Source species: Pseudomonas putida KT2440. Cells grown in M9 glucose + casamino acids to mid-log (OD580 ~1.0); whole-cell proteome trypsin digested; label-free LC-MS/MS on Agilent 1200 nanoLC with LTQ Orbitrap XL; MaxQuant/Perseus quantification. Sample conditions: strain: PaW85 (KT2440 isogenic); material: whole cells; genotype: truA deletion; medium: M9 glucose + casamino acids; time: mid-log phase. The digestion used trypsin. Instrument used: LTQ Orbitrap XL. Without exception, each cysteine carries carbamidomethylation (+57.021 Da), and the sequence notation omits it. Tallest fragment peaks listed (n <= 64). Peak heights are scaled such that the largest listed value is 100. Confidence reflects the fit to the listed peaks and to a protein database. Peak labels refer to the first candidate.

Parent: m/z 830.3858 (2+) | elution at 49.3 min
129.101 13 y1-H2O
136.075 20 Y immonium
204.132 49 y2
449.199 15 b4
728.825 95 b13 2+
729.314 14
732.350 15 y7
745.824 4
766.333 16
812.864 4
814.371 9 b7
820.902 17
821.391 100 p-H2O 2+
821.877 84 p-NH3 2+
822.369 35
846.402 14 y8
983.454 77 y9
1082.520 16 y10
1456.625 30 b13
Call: LGYDEVHNARGEDGK
Confidence: 90%
Formula: C69H106N22O26
Theoretical neutral mass: 1658.7649 Da
Error: -4.7 ppm
Share of listed intensity explained: 86%
Species: Pseudomonas putida
Neutral mass: 1658.757 Da